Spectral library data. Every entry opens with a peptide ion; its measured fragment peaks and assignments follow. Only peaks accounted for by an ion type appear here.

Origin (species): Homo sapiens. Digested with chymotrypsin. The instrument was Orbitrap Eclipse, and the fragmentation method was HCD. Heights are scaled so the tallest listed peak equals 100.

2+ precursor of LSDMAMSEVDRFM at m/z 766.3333
120.080 40 Imm-F
173.129 14 a2
183.113 10 b2-H2O
201.123 18 b2
247.075 11 int DM
298.139 29 b3-H2O
316.151 55 b3
318.111 12 int DMA
334.106 12 int SDM
405.143 20 int SDMA
453.227 21 y3
518.229 10 b5
568.254 16 y4
667.327 21 y5
796.371 21 y6
883.400 100 y7
1014.443 92 y8
1085.476 66 y9
1216.523 13 y10
1217.516 14 b11-H2O
1331.542 29 y11
1418.577 13 y12
1419.580 15 y12 iso1
Est. probability: 99%

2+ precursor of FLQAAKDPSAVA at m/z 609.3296
120.080 64 Imm-F
171.112 15 y2-H2O
185.091 9 int PS
189.123 35 y2
200.103 13 int QA
200.140 12 int AK
233.164 100 a2
240.134 10 int SAV-H2O
242.150 9 y3-H2O
258.145 16 int SAV
261.160 37 b2
355.198 12 int PSAV
386.204 9 int AAKD
389.219 23 b3
444.246 22 y5
460.255 16 b4
470.750 11 b9-H2O²⁺
514.263 14 b5-NH3
531.289 10 b5
600.813 16 prec-NH3²⁺
669.353 14 y7-H2O
687.371 12 y7
740.396 22 y8-H2O
758.407 17 y8
774.416 36 b7
829.441 30 y9
940.481 24 b9-H2O
958.507 22 b9
1011.523 12 b10-H2O
1029.538 85 b10
Est. probability: 99%